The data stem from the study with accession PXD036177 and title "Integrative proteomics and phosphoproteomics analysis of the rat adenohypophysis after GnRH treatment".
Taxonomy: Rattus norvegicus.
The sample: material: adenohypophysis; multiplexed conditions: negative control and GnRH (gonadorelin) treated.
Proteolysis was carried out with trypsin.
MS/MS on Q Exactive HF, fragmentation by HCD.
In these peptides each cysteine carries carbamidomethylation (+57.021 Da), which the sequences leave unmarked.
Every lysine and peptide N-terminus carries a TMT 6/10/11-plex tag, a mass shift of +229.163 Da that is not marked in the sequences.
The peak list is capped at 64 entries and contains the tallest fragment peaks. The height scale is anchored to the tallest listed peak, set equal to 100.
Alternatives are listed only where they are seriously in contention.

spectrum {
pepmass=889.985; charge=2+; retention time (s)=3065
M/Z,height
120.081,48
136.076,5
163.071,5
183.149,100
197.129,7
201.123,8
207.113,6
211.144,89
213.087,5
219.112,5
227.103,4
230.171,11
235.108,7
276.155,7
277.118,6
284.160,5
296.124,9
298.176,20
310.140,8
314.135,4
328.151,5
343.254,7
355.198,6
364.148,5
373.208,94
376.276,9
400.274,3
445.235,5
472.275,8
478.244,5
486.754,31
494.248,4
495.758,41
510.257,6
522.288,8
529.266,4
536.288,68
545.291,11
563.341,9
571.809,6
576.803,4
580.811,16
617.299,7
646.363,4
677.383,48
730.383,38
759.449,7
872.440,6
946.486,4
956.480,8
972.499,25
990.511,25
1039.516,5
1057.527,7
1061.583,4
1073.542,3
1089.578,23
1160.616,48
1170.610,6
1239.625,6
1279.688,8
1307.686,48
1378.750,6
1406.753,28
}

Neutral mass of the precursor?
It comes to 1777.955 Da, via (m/z − 1.00728) × 2.

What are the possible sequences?
IGYNPDTVAFVPISG
Confidence: 99%

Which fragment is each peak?
immonium F	120.081
immonium Y	136.076
y2	163.071
internal PI-28	183.149
internal VP	197.129
internal TV	201.123
internal PI	211.144
internal PD	213.087
internal AF	219.112
intact tag	230.171
y3	276.155
internal PDT-18	296.124
internal PIS	298.176
internal PDT	314.135
b1	343.254
y4-18	355.198
y4	373.208
b2	400.274
y5	472.275
b3	563.341
b4	677.383
b6-17	872.440
b7-18	972.499
b7	990.511
a8	1061.583
b8	1089.578
b9	1160.616
a10	1279.688
b10	1307.686
a11	1378.750
b11	1406.753

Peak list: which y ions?
y2, y3, y4 and y5.

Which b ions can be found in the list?
b1, b2, b3, b4, b7, b8, b9, b10 and b11.